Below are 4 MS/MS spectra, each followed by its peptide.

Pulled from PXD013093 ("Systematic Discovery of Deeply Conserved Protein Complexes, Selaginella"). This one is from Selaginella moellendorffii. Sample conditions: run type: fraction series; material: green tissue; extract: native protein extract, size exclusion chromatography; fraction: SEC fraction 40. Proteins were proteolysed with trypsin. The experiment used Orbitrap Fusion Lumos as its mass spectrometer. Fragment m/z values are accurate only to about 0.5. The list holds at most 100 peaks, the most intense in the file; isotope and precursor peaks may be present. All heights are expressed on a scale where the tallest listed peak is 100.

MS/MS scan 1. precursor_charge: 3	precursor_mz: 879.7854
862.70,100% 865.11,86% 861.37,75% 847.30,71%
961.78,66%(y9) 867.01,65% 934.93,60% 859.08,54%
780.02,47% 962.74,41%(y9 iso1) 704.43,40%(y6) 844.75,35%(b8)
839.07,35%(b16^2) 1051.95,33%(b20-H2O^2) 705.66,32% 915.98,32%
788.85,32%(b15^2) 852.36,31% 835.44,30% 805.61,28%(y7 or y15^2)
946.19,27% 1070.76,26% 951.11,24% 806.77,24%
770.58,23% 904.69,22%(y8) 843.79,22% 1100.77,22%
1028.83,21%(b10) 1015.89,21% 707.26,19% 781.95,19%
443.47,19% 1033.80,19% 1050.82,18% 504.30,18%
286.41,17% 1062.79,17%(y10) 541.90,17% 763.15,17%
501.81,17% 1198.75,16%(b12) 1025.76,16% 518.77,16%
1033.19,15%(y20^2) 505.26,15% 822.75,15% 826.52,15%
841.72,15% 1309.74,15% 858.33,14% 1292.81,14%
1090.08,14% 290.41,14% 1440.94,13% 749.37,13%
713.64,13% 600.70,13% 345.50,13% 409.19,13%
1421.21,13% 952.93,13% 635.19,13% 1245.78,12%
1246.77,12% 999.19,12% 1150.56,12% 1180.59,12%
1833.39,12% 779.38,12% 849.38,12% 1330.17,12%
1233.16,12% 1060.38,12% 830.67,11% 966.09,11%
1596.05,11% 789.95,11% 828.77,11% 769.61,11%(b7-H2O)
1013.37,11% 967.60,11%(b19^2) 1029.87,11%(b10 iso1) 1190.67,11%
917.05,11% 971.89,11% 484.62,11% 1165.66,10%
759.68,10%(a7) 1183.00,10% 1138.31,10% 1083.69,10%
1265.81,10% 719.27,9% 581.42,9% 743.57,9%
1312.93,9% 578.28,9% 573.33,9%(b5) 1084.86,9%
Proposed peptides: {"WAMLATLGAIAVETFTGVTWQDAGK": "99%"}
Modifications: none

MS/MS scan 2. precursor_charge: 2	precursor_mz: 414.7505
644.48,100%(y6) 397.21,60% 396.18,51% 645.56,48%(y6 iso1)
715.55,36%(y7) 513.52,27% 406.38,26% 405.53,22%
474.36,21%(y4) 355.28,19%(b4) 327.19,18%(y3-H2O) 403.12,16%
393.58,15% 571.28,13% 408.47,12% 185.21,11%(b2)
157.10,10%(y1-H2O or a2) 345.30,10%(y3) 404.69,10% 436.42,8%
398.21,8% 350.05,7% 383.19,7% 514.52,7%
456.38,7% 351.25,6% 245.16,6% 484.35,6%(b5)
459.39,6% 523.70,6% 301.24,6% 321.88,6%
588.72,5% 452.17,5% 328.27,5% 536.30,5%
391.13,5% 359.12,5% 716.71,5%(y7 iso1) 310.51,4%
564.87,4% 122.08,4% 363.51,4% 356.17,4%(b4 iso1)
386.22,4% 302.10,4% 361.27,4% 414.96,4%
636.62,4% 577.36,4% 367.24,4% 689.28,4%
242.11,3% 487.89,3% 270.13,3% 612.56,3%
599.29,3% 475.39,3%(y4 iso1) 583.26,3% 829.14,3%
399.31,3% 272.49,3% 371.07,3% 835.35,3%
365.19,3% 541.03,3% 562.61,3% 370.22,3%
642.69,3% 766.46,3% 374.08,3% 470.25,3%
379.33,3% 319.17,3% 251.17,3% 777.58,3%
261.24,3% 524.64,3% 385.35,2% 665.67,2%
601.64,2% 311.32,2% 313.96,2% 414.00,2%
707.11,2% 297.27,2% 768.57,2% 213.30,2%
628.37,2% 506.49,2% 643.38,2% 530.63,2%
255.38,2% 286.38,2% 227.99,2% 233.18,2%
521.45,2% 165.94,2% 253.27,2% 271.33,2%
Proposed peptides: {"IAGLEVAR": "95%"}
Modifications: none

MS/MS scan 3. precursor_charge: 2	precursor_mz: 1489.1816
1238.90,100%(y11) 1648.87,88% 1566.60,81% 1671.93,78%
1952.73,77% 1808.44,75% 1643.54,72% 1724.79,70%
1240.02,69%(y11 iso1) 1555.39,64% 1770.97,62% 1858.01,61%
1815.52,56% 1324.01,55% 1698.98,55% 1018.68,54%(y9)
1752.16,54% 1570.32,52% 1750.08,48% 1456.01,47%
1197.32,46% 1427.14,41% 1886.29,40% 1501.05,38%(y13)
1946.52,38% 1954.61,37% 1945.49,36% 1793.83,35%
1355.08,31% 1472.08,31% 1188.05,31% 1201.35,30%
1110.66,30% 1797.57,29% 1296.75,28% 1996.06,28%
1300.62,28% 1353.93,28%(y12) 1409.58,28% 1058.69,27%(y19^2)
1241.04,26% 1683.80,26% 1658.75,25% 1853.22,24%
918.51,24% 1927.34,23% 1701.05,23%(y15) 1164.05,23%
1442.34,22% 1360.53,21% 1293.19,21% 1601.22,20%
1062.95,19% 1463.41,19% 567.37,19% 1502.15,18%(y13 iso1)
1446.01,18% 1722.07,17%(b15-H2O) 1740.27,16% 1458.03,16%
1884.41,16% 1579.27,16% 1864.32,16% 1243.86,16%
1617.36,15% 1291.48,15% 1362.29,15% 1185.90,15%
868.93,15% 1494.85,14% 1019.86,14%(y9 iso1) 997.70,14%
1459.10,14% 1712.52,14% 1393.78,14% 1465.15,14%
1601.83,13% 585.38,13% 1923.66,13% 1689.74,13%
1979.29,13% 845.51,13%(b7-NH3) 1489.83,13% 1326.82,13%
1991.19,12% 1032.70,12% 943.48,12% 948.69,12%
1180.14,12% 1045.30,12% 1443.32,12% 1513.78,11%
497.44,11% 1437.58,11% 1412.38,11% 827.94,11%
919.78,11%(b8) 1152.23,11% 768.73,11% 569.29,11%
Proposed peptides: {"QFVSTWLGNEDTVFDGYSNALEGWNK": "90%"}
Modifications: none

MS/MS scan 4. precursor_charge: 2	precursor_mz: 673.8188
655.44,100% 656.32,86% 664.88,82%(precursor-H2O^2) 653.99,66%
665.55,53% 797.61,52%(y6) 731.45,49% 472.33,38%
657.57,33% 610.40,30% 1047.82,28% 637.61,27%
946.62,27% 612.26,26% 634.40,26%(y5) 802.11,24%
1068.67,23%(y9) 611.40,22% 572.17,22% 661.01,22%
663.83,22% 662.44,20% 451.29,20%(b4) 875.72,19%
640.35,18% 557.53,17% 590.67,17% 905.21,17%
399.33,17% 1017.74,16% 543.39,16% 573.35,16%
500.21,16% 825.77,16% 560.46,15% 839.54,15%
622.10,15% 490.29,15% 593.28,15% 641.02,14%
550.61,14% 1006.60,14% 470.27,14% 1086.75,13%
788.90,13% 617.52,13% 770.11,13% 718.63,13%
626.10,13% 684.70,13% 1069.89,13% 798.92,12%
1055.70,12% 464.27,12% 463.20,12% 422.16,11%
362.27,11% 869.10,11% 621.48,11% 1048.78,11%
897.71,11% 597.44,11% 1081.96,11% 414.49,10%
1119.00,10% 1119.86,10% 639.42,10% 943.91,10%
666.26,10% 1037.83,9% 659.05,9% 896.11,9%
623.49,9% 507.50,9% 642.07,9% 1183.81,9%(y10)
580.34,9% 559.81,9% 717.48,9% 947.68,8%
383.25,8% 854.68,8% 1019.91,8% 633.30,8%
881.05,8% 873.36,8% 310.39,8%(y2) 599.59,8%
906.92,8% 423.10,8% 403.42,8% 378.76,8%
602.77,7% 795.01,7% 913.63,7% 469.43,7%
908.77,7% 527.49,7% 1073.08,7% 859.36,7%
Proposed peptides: {"YDGDVYPNLYK": "95%"}
Modifications: none